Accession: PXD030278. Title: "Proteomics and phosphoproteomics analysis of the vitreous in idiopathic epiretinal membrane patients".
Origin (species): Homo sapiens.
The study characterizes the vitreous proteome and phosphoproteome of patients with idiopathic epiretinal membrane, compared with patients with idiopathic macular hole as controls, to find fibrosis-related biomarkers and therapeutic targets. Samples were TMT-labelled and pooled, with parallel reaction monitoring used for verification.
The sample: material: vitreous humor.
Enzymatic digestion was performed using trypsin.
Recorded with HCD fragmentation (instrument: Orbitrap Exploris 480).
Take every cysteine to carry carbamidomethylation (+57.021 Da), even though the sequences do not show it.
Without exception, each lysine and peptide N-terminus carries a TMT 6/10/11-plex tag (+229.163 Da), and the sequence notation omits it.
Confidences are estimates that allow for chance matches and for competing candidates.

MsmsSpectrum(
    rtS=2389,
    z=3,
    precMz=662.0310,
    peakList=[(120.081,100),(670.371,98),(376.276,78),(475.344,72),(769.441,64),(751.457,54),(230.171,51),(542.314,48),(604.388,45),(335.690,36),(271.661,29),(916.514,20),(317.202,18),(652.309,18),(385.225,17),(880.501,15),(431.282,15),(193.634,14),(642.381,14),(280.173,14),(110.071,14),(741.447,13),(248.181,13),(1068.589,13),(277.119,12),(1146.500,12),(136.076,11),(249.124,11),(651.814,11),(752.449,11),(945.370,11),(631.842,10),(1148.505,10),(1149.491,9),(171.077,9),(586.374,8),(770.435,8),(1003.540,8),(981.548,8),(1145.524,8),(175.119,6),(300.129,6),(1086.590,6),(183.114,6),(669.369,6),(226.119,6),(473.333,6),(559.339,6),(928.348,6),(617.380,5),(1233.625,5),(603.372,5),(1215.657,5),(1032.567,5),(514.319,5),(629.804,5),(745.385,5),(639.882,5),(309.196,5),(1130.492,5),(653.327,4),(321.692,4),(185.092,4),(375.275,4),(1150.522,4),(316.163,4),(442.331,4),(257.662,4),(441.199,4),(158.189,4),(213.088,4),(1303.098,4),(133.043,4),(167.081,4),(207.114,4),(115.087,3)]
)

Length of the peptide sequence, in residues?
The peptide is 13 residues long.

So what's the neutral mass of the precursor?
Applying (m/z − 1.00728) × 3 yields 1983.071 Da.

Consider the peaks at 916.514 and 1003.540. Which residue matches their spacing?
It works out to 87.026, which fits serine (S) (residue mass 87.032).

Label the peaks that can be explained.
y1 +K = 376.276; y2 +V = 475.344; y3 +E = 604.388; y4 +F = 751.457; y5 +E = 880.501; y6 +T = 981.548; y7 +S = 1068.589; y8 +F = 1215.657; b1 +S = 317.202; b3 +PQ = 542.314; b4 +Q = 670.371; b5 +V = 769.441; b6 +F = 916.514; b7 +S = 1003.540; b9 +TE = 1233.625; y3-H2O = 586.374; b8-H2O = 1086.590; a3 = 514.319; a4 = 642.381; a5 = 741.447; internal-PQ = 226.119; internal-EF-CO = 249.124; internal-EF = 277.119; imm. F = 120.081; cleaved tag = 230.171

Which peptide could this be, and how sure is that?
SPQQVFSTEFEVK
Posterior probability: 0.99